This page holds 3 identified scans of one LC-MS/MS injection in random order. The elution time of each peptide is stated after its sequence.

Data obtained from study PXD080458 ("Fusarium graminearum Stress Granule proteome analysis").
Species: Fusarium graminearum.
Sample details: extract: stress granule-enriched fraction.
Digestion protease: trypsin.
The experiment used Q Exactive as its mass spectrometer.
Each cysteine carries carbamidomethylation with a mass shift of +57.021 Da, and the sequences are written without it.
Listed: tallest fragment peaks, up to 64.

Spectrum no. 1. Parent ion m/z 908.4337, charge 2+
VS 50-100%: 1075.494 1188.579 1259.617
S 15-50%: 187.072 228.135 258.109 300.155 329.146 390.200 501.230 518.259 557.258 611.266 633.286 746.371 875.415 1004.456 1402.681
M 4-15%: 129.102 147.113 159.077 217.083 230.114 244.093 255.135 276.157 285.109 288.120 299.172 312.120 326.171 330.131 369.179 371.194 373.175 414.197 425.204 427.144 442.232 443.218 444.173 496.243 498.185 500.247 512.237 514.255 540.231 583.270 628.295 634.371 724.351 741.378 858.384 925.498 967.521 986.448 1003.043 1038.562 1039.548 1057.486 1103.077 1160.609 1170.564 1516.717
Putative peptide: DALNE[+14.0157]ALAEELDQNEK (0.90)
Peak annotations:
* 147.11 = y1
* 276.16 = y2
* 390.20 = y3
* 518.26 = y4
* 633.29 = y5
* 746.37 = y6
* 875.42 = y7
* 1004.46 = y8
* 1075.49 = y9
* 1188.58 = y10
* 1259.62 = y11
* 1402.68 = y12
* 1516.72 = y13
* 187.07 = b2
* 300.16 = b3
* 414.20 = b4
* 557.26 = b5
* 628.30 = b6
* 741.38 = b7
* 129.10 = y1-H2O
* 373.18 = y3-NH3
* 500.25 = y4-H2O
* 501.23 = y4-NH3
* 858.38 = y7-NH3
* 986.45 = y8-H2O
* 1057.49 = y9-H2O
* 1170.56 = y10-H2O
* 540.23 = b5-NH3
* 611.27 = b6-NH3
* 724.35 = b7-NH3
* 159.08 = a2
* 228.14 = LN internal
* 230.11 = NE[+14.0157]-CO internal
* 244.09 = DQ internal
* 258.11 = NE[+14.0157] internal
* 299.17 = ALN internal
* 312.12 = AEE-H2O internal
* 329.15 = NE[+14.0157]A internal
* 330.13 = AEE internal
* 371.19 = LNE[+14.0157] internal
* 442.23 = ALNE[+14.0157] internal
* 443.22 = LAEE internal
tR = 49.8 min

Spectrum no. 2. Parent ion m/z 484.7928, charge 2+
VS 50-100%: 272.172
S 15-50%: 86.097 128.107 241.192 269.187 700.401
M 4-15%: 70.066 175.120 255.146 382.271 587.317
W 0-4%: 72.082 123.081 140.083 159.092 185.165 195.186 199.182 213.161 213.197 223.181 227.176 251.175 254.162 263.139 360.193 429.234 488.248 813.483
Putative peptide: [+42.0106]-LIIVTDPR (0.90)
Peak annotations:
* 175.12 = y1
* 272.17 = y2
* 488.25 = y4
* 587.32 = y5
* 700.40 = y6
* 813.48 = y7
* 269.19 = b2
* 382.27 = b3
* 254.16 = y2-H2O
* 255.15 = y2-NH3
* 251.18 = b2-H2O
* 128.11 = a1
* 241.19 = a2
* 185.17 = IV-CO internal
* 199.18 = II-CO internal
* 213.16 = IV internal
* 227.18 = II internal
* 429.23 = IVTD internal
* 70.07 = Imm-P
* 72.08 = Imm-V
* 86.10 = Imm-L/I
tR = 66.1 min

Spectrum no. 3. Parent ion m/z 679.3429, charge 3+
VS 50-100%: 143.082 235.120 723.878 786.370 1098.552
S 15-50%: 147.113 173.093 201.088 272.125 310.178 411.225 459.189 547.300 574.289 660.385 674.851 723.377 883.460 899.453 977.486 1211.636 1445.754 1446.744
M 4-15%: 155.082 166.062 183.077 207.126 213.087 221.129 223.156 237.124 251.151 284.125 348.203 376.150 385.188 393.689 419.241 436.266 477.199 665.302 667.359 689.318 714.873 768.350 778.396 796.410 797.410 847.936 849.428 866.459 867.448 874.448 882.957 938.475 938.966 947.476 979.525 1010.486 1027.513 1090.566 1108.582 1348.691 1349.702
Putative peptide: AAEATFPHLAQLPDYTYK (0.99)
Peak annotations:
* 147.11 = y1
* 310.18 = y2
* 411.23 = y3
* 574.29 = y4
* 689.32 = y5
* 786.37 = y6
* 393.69 = y6^2
* 899.45 = y7
* 1027.51 = y8
* 1098.55 = y9
* 1211.64 = y10
* 1348.69 = y11
* 674.85 = y11^2
* 1445.75 = y12
* 723.38 = y12^2
* 882.96 = y15^2
* 947.48 = y16^2
* 143.08 = b2
* 272.13 = b3
* 938.48 = b9
* 1010.49 = y8-NH3
* 874.45 = y15-NH3^2
* 938.97 = y16-NH3^2
* 155.08 = AT-H2O internal
* 173.09 = AT internal
* 183.08 = AE-H2O internal
* 201.09 = AE internal
* 207.13 = PH-CO internal
* 213.09 = PD internal
* 223.16 = HL-CO internal
* 235.12 = PH internal
* 251.15 = HL internal
* 348.20 = PHL internal
* 376.15 = PDY internal
* 419.24 = PHLA internal
* 477.20 = PDYT internal
* 547.30 = PHLAQ internal
* 660.39 = PHLAQL internal
* 723.88 = y12^2 iso1
* 883.46 = y15^2 iso1
* 1349.70 = y11 iso1
tR = 48.5 min